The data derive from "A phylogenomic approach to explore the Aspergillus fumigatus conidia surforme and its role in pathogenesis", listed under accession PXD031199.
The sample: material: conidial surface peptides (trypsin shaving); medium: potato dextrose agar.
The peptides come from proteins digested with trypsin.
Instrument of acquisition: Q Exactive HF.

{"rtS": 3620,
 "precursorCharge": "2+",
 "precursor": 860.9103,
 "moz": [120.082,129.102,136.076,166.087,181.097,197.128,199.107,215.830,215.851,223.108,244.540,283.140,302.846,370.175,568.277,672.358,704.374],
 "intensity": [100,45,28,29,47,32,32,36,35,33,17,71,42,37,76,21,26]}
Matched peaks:
ion	m/z
imm(F)	120.082
y5	568.277
internal-PGQ	283.140
y3	370.175
y2	223.108
y1	166.087
Candidate sequences:
#1 EGLSAENAVPGQPTFGF (possible, 55%)
#2 other (possible, 45%)
Precursor neutral mass: 1719.806 Da